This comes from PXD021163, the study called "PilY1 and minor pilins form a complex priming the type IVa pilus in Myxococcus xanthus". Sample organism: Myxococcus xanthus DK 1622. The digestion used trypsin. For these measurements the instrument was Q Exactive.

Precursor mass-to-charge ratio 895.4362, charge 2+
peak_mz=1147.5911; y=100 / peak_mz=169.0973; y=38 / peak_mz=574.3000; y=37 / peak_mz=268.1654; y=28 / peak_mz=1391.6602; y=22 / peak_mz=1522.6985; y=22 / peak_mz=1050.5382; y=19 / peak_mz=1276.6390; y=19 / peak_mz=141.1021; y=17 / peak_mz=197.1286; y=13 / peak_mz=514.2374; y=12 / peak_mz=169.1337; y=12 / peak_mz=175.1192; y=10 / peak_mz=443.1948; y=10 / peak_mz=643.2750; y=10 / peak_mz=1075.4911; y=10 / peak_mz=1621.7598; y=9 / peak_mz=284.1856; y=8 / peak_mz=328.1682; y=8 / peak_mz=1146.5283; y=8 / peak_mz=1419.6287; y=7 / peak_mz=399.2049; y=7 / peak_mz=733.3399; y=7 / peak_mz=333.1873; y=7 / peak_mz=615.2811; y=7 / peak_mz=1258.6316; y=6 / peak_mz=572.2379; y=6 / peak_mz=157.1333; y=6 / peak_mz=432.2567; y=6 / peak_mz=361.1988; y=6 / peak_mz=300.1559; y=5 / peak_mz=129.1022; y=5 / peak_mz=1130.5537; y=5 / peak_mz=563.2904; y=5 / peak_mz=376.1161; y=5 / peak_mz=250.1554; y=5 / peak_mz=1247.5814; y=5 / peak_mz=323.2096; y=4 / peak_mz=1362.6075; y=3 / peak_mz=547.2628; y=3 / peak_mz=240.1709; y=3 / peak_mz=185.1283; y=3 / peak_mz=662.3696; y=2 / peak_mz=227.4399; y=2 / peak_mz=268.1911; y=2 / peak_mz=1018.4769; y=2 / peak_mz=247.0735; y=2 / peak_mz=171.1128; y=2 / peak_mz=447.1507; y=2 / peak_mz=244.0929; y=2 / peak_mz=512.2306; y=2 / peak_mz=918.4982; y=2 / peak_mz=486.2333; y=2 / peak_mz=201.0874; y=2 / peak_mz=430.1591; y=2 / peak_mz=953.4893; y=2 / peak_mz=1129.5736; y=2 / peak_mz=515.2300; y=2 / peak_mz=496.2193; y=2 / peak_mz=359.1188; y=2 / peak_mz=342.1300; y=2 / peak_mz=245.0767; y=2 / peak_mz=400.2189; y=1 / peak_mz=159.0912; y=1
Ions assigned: a(2) at 141.1021, b(2) at 169.0973, int PV-CO at 169.1337, y(1) at 175.1192, int PV at 197.1286, a(3) at 240.1709, int DE at 245.0767, int MD at 247.0735, b(3)-H2O at 250.1554, b(3) at 268.1654, int PVM at 328.1682, y(3) at 333.1873, int DEP at 342.1300, int MDE at 376.1161, b(4) at 399.2049, y(4) at 432.2567, int PVMD at 443.1948, int PPYQ at 486.2333, b(5)-H2O at 496.2193, b(5) at 514.2374, y(5) at 563.2904, int PVMDE at 572.2379, y(10)²⁺ at 574.3000, a(6) at 615.2811, b(6) at 643.2750, y(6) at 662.3696, y(8) at 953.4893, y(9) at 1050.5382, y(10)-H2O at 1129.5736, y(10)-NH3 at 1130.5537, y(10) at 1147.5911, y(11)-H2O at 1258.6316, y(11) at 1276.6390, y(12) at 1391.6602, y(13) at 1522.6985, y(14) at 1621.7598
Top hit: APVMDEPPYQVMVGTR
Estimated probability: 99%
Close rivals: none in contention
Elemental formula: C78H124N20O24S2; Calculated monoisotopic mass: 1788.8539 Da; Error: +2.2 ppm; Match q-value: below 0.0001; Species: Myxococcus xanthus; Observed mass: 1788.858 Da; Order taken from the database: A1-P2, Y9-Q10, G14-T15